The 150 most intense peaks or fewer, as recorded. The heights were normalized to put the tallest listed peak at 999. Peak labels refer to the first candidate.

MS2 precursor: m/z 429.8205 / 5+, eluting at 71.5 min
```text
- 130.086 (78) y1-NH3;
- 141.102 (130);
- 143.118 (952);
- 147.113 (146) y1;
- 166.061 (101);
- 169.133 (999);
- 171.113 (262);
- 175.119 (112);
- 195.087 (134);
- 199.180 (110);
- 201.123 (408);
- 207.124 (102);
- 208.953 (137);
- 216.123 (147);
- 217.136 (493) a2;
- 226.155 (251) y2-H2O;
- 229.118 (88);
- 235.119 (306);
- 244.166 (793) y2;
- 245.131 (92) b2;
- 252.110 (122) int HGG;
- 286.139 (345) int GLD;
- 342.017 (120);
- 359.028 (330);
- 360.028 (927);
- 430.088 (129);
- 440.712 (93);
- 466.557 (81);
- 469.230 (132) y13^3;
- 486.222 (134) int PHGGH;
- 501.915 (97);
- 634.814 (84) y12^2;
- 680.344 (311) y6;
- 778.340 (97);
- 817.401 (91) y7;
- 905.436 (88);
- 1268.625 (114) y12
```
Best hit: IMGLDLPHGGHLSHGFMTPK (confidence 0.90)
Modified residues: none; Elemental formula: C96H149N27O25S2; Error: +0.1 ppm; Intensity explained: 35%; Bonds covered: 7 of 19; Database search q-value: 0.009; Protein match: Serine hydroxymethyltransferase (KK1_017457, A0A151T787); Organism: Cajanus cajan

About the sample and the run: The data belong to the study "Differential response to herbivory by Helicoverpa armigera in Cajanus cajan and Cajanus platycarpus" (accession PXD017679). Sample: Cajanus cajan. Experimental condition: material: leaf. The digestion used trypsin. Acquired on Q Exactive HF.